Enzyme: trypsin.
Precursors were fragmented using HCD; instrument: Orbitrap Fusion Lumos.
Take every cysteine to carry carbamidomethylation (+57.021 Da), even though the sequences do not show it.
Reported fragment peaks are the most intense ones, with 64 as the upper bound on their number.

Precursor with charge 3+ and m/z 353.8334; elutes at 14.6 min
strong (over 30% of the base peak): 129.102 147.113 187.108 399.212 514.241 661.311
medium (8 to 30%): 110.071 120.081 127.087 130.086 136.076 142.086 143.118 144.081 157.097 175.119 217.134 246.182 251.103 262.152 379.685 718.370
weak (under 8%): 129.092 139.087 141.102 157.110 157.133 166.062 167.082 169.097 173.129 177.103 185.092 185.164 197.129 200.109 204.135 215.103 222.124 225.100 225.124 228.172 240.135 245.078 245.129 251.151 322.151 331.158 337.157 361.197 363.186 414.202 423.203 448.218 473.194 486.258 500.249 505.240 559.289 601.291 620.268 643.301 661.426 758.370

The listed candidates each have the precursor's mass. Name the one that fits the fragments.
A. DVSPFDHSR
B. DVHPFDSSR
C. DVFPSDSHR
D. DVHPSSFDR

Option A. Counting the matched b and y ions gives 11 for A, 4 for B, 6 for C and 3 for D.

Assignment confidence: very high, 99%
Identified fragments:
- 110.071: Imm-H
- 120.081: Imm-F
- 157.097: internal SP-CO
- 157.110: y1-H2O
- 167.082: internal SP-H2O
- 175.119: y1
- 185.092: internal SP
- 187.108: a2
- 200.109: y3++
- 215.103: b2
- 225.100: internal HS
- 245.129: y2-NH3
- 262.152: y2
- 322.151: y5-H2O++
- 331.158: y5++
- 379.685: y6++
- 399.212: y3
- 414.202: y7-H2O++
- 423.203: y7++
- 514.241: y4
- 643.301: y5-H2O
- 661.311: y5
- 758.370: y6